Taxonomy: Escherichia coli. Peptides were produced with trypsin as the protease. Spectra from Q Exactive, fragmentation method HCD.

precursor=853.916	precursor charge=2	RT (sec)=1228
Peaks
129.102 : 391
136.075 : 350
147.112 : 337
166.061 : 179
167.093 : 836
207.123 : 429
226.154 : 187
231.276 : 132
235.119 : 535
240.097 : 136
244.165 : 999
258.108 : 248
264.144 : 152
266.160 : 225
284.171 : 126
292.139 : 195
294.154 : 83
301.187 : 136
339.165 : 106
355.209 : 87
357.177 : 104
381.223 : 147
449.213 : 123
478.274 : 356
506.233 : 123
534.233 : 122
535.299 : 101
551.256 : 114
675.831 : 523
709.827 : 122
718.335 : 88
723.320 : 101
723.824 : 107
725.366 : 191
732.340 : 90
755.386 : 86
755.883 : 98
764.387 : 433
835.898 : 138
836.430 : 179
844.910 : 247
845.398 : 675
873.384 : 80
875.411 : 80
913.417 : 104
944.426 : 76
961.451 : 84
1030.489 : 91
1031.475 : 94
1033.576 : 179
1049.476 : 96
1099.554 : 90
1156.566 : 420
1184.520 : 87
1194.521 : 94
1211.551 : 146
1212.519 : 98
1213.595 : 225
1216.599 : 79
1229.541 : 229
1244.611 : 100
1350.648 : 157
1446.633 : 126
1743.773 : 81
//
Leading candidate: QEVH(cam)GNGLSSYPHPK
Estimated confidence: 75%
Observed mass: 1705.817 Da
Matched peaks: 244.165 y2 | 845.398 p-NH3 2+ | 235.119 int(PH) | 675.831 y12 2+ | 207.123 int(PH-CO) | 1156.566 y11 | 129.102 y1-H2O | 478.274 y4 | 136.075 immonium Y | 147.112 y1 | 258.108 b2 | 844.910 p-H2O 2+ | 1229.541 b11 | 266.160 int(VH(cam)-CO) | 725.366 y13 2+ | 226.154 y2-H2O | 1350.648 y12 | 381.223 y3 | 1211.551 b11-H2O | 240.097 b2-H2O | 1446.633 b13-NH3 | 534.233 b4-NH3 | 551.256 b4 | 723.824 b13-NH3 2+ | 339.165 b3-H2O | 357.177 b3 | 723.320 b13-H2O 2+ | 1212.519 b11-NH3 | 1049.476 b10-NH3 | 1099.554 y10 | 732.340 b13 2+ | 961.451 b9-H2O | 294.154 int(VH(cam)) | 875.411 b8-NH3